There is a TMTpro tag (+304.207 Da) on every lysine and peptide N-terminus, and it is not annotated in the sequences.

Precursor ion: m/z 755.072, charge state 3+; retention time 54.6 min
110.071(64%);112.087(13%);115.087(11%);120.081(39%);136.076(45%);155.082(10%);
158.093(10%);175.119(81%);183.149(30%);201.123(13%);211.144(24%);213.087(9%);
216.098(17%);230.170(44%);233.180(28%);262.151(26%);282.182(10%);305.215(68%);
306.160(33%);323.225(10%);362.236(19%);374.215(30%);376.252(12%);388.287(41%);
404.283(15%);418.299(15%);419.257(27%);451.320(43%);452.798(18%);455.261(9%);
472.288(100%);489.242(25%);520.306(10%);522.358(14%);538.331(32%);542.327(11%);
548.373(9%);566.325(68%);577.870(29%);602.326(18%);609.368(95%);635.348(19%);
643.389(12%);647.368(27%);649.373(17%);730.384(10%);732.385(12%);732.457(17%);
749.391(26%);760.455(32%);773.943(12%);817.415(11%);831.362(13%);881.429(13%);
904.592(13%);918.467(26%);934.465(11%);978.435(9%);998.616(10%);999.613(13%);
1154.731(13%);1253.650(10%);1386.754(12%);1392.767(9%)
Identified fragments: 175.119: y1+ +R | 262.151: y2+ +S | 472.288: y4+ +PI | 904.592: y5+ +K | 452.798: y5++ | 1154.731: y7+ +HL | 577.870: y7++ | 643.389: y8++ +M | 773.943: y10++ +NF | 362.236: b1+ +G | 419.257: b2+ +G | 566.325: b3+ +F | 831.362: b5+ +C(triox)N | 978.435: b6+ +F | 158.093: y1-NH3+ | 455.261: y4-NH3+ | 538.331: a3+ | 749.391: precursor-NH3+++ | 110.071: H immonium | 112.087: R-NH3 immonium | 120.081: F immonium | 305.215: cleaved tag
Sequences that fit:
1) GGFC(triox)NFMHLKPISR - 90%
Formula: C88[13C]14H161N23[15N]4O26S2
Backbone bonds with an ion: 11 of 13
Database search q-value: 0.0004
Measured neutral mass: 2262.194 Da

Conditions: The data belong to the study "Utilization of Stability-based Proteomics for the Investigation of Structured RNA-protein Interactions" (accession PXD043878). Source species: Homo sapiens. The sample: strain: LNCaP; material: nuclear lysate. Digestion enzyme: trypsin. MS instrument: Orbitrap Exploris 480 | fragmentation: HCD.